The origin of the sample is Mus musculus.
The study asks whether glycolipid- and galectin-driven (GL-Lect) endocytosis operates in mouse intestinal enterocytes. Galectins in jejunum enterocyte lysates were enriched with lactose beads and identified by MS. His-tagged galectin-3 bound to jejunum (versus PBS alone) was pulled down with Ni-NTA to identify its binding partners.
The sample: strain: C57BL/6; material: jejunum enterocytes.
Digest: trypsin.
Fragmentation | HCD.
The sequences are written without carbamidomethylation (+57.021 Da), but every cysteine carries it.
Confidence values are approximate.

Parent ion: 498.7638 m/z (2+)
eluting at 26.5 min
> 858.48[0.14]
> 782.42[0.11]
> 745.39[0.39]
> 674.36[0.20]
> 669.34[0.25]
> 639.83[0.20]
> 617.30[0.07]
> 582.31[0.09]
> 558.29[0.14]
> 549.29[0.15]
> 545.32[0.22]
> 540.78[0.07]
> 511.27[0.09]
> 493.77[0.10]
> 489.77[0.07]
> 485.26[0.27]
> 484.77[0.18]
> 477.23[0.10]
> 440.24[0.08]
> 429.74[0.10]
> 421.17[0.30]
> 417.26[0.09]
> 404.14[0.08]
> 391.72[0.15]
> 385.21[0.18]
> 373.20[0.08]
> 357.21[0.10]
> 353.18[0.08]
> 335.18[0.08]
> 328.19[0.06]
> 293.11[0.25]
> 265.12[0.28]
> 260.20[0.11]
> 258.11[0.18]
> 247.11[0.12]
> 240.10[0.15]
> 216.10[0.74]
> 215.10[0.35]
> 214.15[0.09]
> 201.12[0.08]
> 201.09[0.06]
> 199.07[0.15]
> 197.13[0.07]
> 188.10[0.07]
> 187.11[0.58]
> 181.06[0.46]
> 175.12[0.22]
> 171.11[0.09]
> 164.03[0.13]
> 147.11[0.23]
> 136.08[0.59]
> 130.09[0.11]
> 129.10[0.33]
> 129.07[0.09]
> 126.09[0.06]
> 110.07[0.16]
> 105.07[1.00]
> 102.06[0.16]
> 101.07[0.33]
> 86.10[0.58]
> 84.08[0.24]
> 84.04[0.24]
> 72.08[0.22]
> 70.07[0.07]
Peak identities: imm(L/I) 86.10; a2 187.11; b2 215.10; imm(Q) 101.07; y6 669.34; imm(Q-NH3) 84.04; imm(V) 72.08; y1 175.12; imm(H) 110.07; y7++ 391.72; y7 782.42; y4 511.27; y5 582.31; y6++ 335.18; y3 440.24; b3 328.19
Shortlist:
* DVLSAAHQR (very high)
PTMs: none | Chemical formula: C41H69N15O14 | Intensity explained: 28% | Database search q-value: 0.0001 | From protein: Rhophilin-2 (Rhpn2, Q8BWR8)